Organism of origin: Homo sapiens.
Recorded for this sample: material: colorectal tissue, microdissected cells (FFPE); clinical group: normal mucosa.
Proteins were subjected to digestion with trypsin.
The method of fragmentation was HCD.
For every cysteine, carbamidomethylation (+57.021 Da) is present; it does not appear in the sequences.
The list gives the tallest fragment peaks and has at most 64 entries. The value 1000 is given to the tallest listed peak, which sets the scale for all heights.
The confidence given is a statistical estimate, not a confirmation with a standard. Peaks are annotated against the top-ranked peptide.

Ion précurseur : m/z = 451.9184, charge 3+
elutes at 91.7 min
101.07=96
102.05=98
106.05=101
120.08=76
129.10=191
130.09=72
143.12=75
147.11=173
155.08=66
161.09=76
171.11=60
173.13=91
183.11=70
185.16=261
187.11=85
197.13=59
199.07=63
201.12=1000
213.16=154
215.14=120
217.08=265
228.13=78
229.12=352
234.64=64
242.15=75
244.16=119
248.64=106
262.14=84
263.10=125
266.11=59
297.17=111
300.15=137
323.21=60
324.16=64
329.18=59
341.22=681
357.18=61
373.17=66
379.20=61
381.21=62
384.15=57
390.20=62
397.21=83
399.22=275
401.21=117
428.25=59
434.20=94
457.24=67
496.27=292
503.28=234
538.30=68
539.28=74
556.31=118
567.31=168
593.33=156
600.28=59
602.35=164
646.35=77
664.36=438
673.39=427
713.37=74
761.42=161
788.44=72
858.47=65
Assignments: 147.11 = y1 +K | 244.16 = y2 +P | 341.22 = y3 +P | 171.11 = y3 2+ | 567.31 = y5 +PE | 664.36 = y6 +P | 761.42 = y7 +P | 381.21 = y7 2+ | 858.47 = y8 +P | 213.16 = b2 +LV | 399.22 = b4 +EG | 496.27 = b5 +P | 593.33 = b6 +P | 129.10 = y1-H2O | 130.09 = y1-NH3 | 323.21 = y3-H2O | 646.35 = y6-H2O | 185.16 = a2 | 324.16 = internal PPE | 102.05 = imm E
Assignment: LVEGPPPPPEPPK
ID confidence: 99%
Not ruled out: none
Theoretical neutral mass: 1352.7340 Da
From protein: Large ribosomal subunit protein uL22m (MRPL22, Q9NWU5)
Location: 172-184